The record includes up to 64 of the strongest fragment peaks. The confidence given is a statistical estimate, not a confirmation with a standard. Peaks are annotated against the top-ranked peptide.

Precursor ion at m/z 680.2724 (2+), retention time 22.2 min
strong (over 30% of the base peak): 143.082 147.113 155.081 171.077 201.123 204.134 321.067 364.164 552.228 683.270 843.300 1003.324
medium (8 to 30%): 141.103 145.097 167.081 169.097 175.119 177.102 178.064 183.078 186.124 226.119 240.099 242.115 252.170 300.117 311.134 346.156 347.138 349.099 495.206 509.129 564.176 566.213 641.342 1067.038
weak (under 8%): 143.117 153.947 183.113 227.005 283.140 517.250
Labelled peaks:
201.123 → a2
364.164 → y3
1003.324 → y8
552.228 → y5
843.300 → y7
204.134 → y2
683.270 → y6
321.067 → internal C[Carbamidomethyl]C[Carbamidomethyl]
147.113 → y1
495.206 → y4
509.129 → internal C[Carbamidomethyl]C[Carbamidomethyl]MG
186.124 → y2-H2O
347.138 → y3-NH3
346.156 → y3-H2O
349.099 → internal C[Carbamidomethyl]MG
566.213 → y9++
517.250 → b4
Leading candidate: DLKC[Carbamidomethyl]C[Carbamidomethyl]MGMC[Carbamidomethyl]GK
Match confidence: 0.99
PTMs: carbamidomethylation on C4, carbamidomethylation on C5 and carbamidomethylation on C9 | Share of listed intensity explained: 63% | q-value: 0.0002 | Neutral mass: 1358.530 Da | Stretches of unproven order: D1-L2

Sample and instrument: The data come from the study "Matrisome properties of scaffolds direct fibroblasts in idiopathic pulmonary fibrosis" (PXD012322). The material is from Homo sapiens. Conditions of this sample: clinical group: healthy. Protein cleavage by trypsin. MS2 spectra: HCD, acquired on Q Exactive.